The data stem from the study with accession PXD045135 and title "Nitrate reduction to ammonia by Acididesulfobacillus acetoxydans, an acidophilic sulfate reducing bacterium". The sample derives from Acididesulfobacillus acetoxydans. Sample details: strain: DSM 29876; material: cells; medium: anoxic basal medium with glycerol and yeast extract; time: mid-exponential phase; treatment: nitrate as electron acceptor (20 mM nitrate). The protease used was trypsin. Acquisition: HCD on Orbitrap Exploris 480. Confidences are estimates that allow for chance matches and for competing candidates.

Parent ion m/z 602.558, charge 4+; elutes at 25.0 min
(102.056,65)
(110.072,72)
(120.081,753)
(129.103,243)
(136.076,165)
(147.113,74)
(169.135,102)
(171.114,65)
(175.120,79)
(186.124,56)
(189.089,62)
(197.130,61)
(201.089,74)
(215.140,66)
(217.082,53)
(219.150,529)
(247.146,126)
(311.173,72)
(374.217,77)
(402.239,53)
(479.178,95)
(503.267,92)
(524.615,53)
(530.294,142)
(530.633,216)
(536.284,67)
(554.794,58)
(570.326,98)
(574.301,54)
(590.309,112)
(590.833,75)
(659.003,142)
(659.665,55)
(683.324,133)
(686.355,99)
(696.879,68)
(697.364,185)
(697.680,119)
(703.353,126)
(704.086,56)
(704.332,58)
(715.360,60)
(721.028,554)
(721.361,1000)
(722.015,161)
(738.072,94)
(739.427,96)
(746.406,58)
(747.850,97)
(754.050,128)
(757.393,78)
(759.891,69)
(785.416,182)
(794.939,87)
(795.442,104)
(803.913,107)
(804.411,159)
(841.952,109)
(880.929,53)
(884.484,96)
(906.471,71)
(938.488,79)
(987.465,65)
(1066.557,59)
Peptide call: FVADYEIKFGESHGEKPAPTGK [confident]
Mods: none | Monoisotopic mass: 2406.1856 Da | Intensity explained: 57% | Cleavages seen: 12 of 21 | Protein match: Ferredoxin-NADP+ reductase (DEACI_2509, A0A8S0VXP4) | Taxon: Acididesulfobacillus acetoxydans | Stretches of unproven order: A3-D4, F9-E11, S12-H13, G14-K16, P17-A18, P19-G21
Fragment matches:
y14²⁺	721.361
Imm-F	120.081
y20³⁺	721.028
a2	219.150
y1-H2O	129.103
y15²⁺	785.416
Imm-Y	136.076
y18³⁺	659.003
y21³⁺	754.050
b2	247.146
y16²⁺	841.952
y6	570.326
y9	884.484
internal-ADYE	479.178
y1	147.113
Imm-H	110.072
y17²⁺	906.471
internal-VA	171.114
Imm-E	102.056
internal-ES-CO	189.089
y11²⁺	554.794
y2-H2O	186.124
internal-ES	217.082
y4	402.239